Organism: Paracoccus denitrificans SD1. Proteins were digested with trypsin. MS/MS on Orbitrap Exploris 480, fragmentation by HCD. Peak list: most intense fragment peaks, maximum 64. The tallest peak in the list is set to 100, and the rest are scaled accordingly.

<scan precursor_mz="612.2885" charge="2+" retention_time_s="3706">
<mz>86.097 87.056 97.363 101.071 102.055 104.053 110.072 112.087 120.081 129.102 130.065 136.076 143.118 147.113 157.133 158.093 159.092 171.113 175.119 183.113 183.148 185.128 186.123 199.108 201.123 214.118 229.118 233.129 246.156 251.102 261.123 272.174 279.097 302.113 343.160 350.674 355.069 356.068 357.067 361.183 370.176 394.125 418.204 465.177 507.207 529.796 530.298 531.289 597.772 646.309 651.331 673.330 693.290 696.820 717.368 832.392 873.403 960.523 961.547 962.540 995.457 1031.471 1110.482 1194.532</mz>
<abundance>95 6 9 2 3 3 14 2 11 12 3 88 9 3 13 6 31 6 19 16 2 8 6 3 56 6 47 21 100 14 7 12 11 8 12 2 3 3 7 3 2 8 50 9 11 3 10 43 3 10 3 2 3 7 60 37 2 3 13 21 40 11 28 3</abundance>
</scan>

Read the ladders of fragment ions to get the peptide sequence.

Precursor (2+) at m/z 612.2885: neutral mass 1222.562 Da.

y-ion ladder, read starting at the C-terminus, from H2O plus a proton (19.018):
y1 175.119: +156.101 = R
y2 246.156: +71.037 = A
y3 361.183: +115.027 = D
y4 418.204: +57.021 = G
y5 531.289: +113.085 = L/I
y6 717.368: +186.079 = W
y7 832.392: +115.024 = D
y8 995.457: +163.065 = Y
y9 1110.482: +115.025 = D
Subtract the last y ion from the whole peptide (MH+): 113.09 = L/I

b series from the N-terminal end, starting value H+ (1.007):
b2 229.118: +228.111 = perhaps D + L/I, or E + V, or M + P (order unknown)
b4 507.207: +278.089 = perhaps D + Y, or F + M, or M + M(+15.99) (order unknown)
b5 693.290: +186.083 = W

Assigned peptide LDYDWIGDAR, theoretical mass 1222.562 Da. The mass differences alone cannot distinguish L from I.

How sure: 0.99
Annotation:
m/z 246.156: y2
m/z 86.097: immonium L/I
m/z 136.076: immonium Y
m/z 717.368: y6
m/z 201.123: a2
m/z 418.204: y4
m/z 229.118: b2
m/z 531.289: y5
m/z 995.457: y8
m/z 832.392: y7
m/z 159.092: immonium W
m/z 1110.482: y9
m/z 175.119: y1
m/z 251.102: int. DY-CO
m/z 507.207: b4
m/z 279.097: int. DY
m/z 143.118: int. IG-CO
m/z 465.177: int. YDW
m/z 394.125: int. DYD
m/z 302.113: int. DW
m/z 158.093: y1-NH3
m/z 171.113: int. IG
m/z 693.290: b5
m/z 361.183: y3
m/z 112.087: immonium R-NH3
m/z 350.674: y6-NH3^2